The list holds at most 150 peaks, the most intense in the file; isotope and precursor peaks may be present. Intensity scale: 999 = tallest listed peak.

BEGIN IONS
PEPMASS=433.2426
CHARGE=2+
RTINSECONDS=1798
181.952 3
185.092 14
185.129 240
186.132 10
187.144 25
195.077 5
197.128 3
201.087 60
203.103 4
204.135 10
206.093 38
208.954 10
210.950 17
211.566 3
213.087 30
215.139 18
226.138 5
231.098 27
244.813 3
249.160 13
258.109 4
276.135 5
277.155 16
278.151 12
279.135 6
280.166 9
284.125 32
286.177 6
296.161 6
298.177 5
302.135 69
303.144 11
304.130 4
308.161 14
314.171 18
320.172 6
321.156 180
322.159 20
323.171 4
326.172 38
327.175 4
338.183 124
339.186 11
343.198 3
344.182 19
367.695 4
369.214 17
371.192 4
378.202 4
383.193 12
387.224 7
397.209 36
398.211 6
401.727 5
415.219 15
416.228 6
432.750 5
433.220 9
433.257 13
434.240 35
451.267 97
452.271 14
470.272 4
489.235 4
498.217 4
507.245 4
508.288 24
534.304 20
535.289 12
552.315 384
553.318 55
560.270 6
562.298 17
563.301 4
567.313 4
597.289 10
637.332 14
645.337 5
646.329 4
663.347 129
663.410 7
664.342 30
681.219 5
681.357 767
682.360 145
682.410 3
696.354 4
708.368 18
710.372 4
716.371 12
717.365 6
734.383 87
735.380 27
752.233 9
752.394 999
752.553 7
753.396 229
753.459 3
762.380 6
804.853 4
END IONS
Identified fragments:
338.183,y2+ +YR
451.267,y3+ +I
552.315,y4+ +T
681.357,y5+ +E
752.394,y6+ +A
185.129,b2+ +IA
314.171,b3+ +E
415.219,b4+ +T
320.172,y2-H2O+
321.156,y2-NH3+
433.257,y3-H2O+
534.304,y4-H2O+
535.289,y4-NH3+
663.347,y5-H2O+
734.383,y6-H2O+
367.695,y6-H2O++
296.161,b3-H2O+
397.209,b4-H2O+
286.177,a3+
387.224,a4+
187.144,int(TI-CO)
197.128,int(TI-H2O)
201.087,int(AE)
203.103,int(ET-CO)
213.087,int(ET-H2O)
215.139,int(TI)
231.098,int(ET)
249.160,int(IY-CO)
277.155,int(IY)
284.125,int(AET-H2O)
302.135,int(AET)
326.172,int(ETI-H2O)
344.182,int(ETI)
378.202,int(TIY)
507.245,int(ETIY)
186.132,b2+ isotope
322.159,y2-NH3+ isotope
327.175,int(ETI-H2O) isotope
339.186,y2+ isotope
398.211,b4-H2O+ isotope
452.271,y3+ isotope
553.318,y4+ isotope
682.360,y5+ isotope
753.396,y6+ isotope
Interpretation: IAETIYR
Est. probability: 0.99
Formula: C39H64N10O12; Monoisotopic mass: 864.4705 Da; Precursor error: +0.1 ppm; Share of listed intensity explained: 89%; Measured neutral mass: 864.471 Da; Residues the ladder does not order: Y6-R7

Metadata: In terms of species, the sample is from Chlorobaculum tepidum TLS. Sample conditions: material: extracellular sulfur globules; time: 40 hours post incubation. Protease: trypsin. Precursors were fragmented using HCD.